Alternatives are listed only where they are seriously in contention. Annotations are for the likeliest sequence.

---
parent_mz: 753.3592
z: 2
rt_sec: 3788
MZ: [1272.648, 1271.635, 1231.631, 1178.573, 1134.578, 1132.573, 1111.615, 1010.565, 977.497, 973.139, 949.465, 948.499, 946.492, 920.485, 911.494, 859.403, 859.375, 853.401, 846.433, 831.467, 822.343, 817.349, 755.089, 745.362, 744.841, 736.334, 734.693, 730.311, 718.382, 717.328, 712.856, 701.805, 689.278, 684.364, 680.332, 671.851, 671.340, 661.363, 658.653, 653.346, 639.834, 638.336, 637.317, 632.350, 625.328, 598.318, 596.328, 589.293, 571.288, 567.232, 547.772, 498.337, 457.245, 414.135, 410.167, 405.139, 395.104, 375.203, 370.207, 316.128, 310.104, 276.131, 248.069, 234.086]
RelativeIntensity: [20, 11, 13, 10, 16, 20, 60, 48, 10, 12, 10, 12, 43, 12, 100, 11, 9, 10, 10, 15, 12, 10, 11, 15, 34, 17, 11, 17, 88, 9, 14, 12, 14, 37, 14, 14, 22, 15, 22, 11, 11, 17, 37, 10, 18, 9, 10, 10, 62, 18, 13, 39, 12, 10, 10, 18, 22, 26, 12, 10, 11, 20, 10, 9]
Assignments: 457.25 (y(3) +FYK); 571.29 (y(4) +N); 684.36 (y(5) +L); 911.49 (y(7) +NL); 1010.57 (y(8) +V); 1111.62 (y(9) +T); 1271.64 (y(10) +C[Carbamidomethyl]); 395.10 (b(3) +M[Oxidation]SC[Carbamidomethyl]); 822.34 (b(7)); 671.34 (y(11)-NH3^2); 744.84 (parent-NH3^2); 375.20 (int. LNF)
Sequence: M[Oxidation]SC[Carbamidomethyl]TVNLLNFYK
Chance of being right: 99%
Other possibilities: n/a
Mods: oxidation on M1 and carbamidomethylation on C3
Monoisotopic mass: 1504.7054 Da
Intensity explained: 35%
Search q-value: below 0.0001
From protein: Dedicator of cytokinesis protein 2 (DOCK2, Q92608)
Stretches of unproven order: M1-S2, N6-L7, F10-K12

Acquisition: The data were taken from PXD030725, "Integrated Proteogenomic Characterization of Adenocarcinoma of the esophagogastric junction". Sample organism: Homo sapiens. The sample: material: esophagogastric junction tissue. The sample was digested using trypsin. Instrument used: autoflex.